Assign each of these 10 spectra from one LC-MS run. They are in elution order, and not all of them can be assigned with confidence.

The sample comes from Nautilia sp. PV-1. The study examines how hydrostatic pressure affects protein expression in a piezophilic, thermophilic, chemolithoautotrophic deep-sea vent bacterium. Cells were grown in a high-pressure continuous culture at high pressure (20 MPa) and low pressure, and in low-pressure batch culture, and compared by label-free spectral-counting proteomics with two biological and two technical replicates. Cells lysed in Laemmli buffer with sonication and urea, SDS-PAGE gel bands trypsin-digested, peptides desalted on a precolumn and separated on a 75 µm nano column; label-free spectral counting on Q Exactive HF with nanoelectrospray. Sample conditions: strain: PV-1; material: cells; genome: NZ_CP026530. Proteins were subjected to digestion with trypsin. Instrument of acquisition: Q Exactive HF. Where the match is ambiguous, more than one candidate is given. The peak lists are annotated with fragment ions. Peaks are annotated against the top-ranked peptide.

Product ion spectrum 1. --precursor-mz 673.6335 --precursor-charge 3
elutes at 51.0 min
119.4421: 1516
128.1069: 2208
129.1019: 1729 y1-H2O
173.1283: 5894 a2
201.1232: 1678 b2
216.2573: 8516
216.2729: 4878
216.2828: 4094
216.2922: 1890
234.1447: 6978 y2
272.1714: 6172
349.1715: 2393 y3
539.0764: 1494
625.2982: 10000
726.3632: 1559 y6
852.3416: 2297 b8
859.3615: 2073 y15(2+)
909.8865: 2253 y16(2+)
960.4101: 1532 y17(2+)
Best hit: VTTDQNGNPNTEYTIDSK with a sodium ion in place of a proton (+21.982 Da) (unlocalised), probability 40%

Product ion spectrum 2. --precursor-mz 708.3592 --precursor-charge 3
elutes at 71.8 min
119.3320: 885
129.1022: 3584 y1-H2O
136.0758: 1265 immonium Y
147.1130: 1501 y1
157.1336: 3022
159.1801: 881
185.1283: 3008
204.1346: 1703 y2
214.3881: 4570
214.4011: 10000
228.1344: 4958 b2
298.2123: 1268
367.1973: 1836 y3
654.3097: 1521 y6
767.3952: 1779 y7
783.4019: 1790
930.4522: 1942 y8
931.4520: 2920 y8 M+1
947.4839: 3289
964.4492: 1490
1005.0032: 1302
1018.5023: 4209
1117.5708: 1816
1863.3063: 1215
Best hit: INLDHQEDKVYISAEYGK with an M+1 precursor, probability 90%
Backbone bonds with an ion: 7 of 17

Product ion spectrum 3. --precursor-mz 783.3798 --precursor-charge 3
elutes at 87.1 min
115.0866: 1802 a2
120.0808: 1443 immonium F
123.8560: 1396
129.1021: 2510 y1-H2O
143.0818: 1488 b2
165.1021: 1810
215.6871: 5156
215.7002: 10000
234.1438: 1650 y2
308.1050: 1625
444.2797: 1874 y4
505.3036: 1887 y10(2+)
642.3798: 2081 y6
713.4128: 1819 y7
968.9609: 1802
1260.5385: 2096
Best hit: AAN(deam)GVM(ox)YTDHFDPAKAPTPLSK, probability 90%
Precursor mass error: +0.9 ppm; Backbone bonds with an ion: 6 of 21

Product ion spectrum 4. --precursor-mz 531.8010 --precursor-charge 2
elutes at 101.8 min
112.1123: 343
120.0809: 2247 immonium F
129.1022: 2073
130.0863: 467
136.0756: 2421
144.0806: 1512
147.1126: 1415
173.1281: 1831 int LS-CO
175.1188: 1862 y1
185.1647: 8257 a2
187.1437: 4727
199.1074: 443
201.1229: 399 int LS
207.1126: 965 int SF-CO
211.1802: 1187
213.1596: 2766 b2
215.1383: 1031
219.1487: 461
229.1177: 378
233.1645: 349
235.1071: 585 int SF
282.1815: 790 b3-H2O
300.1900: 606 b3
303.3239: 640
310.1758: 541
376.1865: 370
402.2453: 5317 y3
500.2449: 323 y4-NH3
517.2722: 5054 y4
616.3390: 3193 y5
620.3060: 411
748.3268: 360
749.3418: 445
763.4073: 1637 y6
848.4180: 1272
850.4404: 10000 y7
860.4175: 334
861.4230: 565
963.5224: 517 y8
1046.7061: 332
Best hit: VLSFVN(deam)NIR, probability 98%
Precursor mass error: +0.5 ppm; Backbone bonds with an ion: 7 of 8

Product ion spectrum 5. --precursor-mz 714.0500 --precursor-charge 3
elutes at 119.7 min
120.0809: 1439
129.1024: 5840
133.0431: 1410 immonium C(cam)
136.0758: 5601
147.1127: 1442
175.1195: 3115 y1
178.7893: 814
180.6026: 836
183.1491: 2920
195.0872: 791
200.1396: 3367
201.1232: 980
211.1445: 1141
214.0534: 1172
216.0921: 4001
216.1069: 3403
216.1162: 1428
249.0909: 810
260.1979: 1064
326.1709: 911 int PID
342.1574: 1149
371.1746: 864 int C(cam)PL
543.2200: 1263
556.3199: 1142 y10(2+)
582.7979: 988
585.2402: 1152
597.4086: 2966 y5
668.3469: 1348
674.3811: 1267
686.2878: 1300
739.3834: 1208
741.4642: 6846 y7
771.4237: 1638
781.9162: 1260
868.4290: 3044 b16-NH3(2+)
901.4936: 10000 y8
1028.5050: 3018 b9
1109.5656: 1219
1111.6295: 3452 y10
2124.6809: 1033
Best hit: IAKPIDETC(cam)PLC(cam)GSPLVIR with an M+1 precursor, probability 90%
Backbone bonds with an ion: 5 of 18

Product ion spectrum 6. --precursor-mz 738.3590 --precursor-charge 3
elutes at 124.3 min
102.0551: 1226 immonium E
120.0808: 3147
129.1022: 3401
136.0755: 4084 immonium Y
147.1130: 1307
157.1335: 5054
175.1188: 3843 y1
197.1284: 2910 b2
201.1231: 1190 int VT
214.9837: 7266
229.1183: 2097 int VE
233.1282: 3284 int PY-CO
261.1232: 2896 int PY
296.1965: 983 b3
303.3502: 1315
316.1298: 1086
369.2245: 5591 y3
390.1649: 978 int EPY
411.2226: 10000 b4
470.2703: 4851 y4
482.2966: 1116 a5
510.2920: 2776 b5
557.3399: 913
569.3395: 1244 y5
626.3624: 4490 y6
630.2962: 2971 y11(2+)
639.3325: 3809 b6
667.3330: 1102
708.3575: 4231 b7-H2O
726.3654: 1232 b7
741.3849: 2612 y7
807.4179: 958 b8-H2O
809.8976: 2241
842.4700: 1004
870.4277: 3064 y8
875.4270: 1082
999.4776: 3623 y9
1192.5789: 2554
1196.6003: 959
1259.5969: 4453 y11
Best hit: (+26)-LGVDVESVEPYEEDGVTPPR, probability 90%
Precursor mass error: +0.7 ppm; Backbone bonds with an ion: 15 of 19

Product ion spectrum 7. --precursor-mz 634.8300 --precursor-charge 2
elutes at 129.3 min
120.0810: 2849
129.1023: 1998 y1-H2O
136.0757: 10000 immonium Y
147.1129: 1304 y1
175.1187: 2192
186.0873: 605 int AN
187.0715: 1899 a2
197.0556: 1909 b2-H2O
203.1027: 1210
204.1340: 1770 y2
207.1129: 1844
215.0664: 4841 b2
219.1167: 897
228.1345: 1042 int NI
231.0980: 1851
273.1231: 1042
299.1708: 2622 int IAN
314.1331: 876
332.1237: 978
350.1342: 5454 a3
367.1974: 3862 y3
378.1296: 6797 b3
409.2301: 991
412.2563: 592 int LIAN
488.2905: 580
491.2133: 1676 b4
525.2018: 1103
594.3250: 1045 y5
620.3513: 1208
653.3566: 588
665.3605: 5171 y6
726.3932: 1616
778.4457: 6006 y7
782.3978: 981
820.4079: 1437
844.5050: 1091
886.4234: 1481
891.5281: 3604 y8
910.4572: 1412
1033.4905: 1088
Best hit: (ac)-DGYLIANIYGK, probability 80%

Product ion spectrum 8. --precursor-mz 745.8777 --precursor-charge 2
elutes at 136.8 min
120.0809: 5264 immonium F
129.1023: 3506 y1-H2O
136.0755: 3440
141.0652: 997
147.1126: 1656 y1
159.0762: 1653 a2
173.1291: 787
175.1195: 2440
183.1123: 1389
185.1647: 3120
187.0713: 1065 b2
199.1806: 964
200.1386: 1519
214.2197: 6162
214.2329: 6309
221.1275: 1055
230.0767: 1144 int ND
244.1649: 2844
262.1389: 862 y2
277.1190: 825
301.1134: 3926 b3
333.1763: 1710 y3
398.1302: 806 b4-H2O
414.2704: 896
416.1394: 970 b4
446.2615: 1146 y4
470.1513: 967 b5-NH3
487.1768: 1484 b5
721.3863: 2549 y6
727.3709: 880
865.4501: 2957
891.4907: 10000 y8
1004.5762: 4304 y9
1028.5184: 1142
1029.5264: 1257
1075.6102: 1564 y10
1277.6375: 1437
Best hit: N(deam)ANDAIGLFQIADK, probability 85%; else NAN(deam)DAIGLFQIADK, probability 10%
Precursor mass error: -0.3 ppm; Backbone bonds with an ion: 10 of 13

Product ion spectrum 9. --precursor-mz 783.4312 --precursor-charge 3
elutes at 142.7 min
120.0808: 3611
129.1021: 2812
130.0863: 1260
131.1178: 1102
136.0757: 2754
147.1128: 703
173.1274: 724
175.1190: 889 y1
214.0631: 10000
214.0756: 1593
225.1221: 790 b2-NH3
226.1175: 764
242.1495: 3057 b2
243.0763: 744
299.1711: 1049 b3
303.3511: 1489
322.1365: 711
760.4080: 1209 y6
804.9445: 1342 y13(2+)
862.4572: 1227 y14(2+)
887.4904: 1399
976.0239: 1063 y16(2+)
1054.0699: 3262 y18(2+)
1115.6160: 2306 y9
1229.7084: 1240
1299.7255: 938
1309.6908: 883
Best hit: LQGVNIN(deam)DKHIELIVNQMLR, probability 85%
Precursor mass error: +1.5 ppm; Backbone bonds with an ion: 8 of 19

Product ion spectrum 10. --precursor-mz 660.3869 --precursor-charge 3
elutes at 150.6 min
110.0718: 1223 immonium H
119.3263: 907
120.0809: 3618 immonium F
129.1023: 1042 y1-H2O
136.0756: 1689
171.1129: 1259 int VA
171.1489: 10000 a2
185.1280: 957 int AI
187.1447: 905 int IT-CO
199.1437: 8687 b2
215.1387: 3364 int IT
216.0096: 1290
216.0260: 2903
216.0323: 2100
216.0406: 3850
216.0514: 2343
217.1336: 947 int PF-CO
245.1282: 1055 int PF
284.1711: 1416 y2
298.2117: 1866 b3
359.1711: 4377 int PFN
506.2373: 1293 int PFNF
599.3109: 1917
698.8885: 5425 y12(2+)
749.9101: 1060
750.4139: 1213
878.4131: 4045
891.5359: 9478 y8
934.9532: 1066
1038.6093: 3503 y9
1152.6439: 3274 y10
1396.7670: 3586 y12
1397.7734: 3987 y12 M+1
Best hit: VVVAITPFNFPLNLVAHK, probability 90%
Precursor mass error: -0.8 ppm; Backbone bonds with an ion: 7 of 17